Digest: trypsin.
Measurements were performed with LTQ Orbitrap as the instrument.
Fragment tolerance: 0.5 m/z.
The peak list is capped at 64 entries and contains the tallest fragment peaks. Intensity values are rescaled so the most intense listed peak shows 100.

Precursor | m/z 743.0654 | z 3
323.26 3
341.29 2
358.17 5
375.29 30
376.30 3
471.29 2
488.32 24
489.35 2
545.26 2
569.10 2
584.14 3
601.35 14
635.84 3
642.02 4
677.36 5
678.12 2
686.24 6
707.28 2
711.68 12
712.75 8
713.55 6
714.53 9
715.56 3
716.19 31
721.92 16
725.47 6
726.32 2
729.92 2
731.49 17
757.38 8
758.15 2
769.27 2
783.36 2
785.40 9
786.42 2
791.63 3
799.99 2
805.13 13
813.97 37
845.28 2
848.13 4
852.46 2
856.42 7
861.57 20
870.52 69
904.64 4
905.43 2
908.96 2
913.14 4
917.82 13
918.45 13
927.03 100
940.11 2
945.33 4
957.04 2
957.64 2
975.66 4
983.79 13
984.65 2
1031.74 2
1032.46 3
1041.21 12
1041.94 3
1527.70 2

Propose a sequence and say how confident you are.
{"YNAGLSHTTPDLTAALLLNNK": 0.99}

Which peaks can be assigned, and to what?
927.03  b18 2+
870.52  b17 2+
813.97  b16 2+
375.29  y3
488.32  y4
861.57  b17-H2O 2+
721.92  b14 2+
601.35  y5
918.45  b18-NH3 2+ or b18-H2O 2+
983.79  b19 2+
805.13  b16-H2O 2+
1041.21  b20 2+
785.40  y7
714.53  y6
757.38  b15 2+
856.42  y8
725.47  b7-H2O
677.36  b13-H2O 2+
945.33  b9
642.02  y12 2+
715.56  y6 M+1
635.84  b12 2+
376.30  y3 M+1
471.29  y4-NH3
489.35  y4 M+1
940.11  y18 2+
957.64  y9
786.42  y7 M+1
726.32  b7-H2O M+1

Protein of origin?
Mitochondrial outer membrane protein porin 2 (VDAC2, Q6L5I5), residues 164 to 184.

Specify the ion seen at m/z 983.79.
That peak, m/z 983.79, is b19 2+: the first 19 residues (YNAGLSHTTPDLTAALLLN), charge 2+.

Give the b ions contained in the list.
b9, b12, b14, b15, b16, b17, b18, b19 and b20.

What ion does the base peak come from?
That peak, m/z 927.03, is b18 2+: the first 18 residues (YNAGLSHTTPDLTAALLL), charge 2+.